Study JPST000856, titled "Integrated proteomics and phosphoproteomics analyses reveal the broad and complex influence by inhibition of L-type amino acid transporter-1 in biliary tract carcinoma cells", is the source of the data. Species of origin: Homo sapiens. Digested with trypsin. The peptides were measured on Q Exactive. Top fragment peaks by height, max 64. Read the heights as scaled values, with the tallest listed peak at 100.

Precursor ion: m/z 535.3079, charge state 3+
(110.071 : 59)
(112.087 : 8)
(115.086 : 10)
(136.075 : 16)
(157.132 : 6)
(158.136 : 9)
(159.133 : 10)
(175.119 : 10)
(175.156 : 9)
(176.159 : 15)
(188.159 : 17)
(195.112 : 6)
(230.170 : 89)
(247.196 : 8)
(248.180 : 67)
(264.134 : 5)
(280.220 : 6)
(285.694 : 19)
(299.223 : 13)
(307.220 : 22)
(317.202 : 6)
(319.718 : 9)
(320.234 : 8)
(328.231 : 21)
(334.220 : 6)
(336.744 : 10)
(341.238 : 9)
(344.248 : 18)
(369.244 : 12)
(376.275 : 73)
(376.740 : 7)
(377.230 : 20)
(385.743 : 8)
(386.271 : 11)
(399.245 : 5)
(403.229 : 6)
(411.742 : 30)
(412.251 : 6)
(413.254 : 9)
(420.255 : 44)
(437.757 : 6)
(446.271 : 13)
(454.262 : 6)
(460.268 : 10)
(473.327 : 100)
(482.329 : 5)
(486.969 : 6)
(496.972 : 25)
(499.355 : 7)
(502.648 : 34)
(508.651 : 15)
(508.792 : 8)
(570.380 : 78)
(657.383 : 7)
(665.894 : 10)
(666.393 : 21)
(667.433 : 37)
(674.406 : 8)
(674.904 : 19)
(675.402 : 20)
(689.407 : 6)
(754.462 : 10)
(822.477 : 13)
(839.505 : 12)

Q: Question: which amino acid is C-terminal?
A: It is lysine (K).

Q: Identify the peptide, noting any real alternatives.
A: (+229.16)-RLRDS(+79.97)PPPK(+229.16) [very high]

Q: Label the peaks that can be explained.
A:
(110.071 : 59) ?
(112.087 : 8) Imm-R-NH3
(115.086 : 10) ?
(136.075 : 16) ?
(157.132 : 6) ?
(158.136 : 9) ?
(159.133 : 10) ?
(175.119 : 10) ?
(175.156 : 9) ?
(176.159 : 15) ?
(188.159 : 17) ?
(195.112 : 6) int(PP)
(230.170 : 89) tag ion
(247.196 : 8) ?
(248.180 : 67) ?
(264.134 : 5) ?
(280.220 : 6) ?
(285.694 : 19) y3 2+
(299.223 : 13) ?
(307.220 : 22) ?
(317.202 : 6) ?
(319.718 : 9) b3-NH3 2+
(320.234 : 8) ?
(328.231 : 21) b3 2+
(334.220 : 6) y4 2+
(336.744 : 10) ?
(341.238 : 9) ?
(344.248 : 18) ?
(369.244 : 12) ?
(376.275 : 73) y1
(376.740 : 7) b4-H2O 2+
(377.230 : 20) b4-NH3 2+
(385.743 : 8) b4 2+
(386.271 : 11) b1
(399.245 : 5) ?
(403.229 : 6) ?
(411.742 : 30) ?
(412.251 : 6) ?
(413.254 : 9) ?
(420.255 : 44) b5-H3PO4 2+
(437.757 : 6) ?
(446.271 : 13) ?
(454.262 : 6) ?
(460.268 : 10) ?
(473.327 : 100) y2
(482.329 : 5) b2-NH3
(486.969 : 6) ?
(496.972 : 25) ?
(499.355 : 7) b2
(502.648 : 34) p-H3PO4 3+
(508.651 : 15) ?
(508.792 : 8) ?
(570.380 : 78) y3
(657.383 : 7) ?
(665.894 : 10) ?
(666.393 : 21) ?
(667.433 : 37) y4
(674.406 : 8) ?
(674.904 : 19) ?
(675.402 : 20) ?
(689.407 : 6) ?
(754.462 : 10) ?
(822.477 : 13) ?
(839.505 : 12) b5-H3PO4

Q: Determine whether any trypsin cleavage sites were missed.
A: 2, C-terminal to R1 and R3.

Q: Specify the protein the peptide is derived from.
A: Serine/threonine-protein kinase PAK 6 (PAK6, Q9NQU5), residues 612 to 620.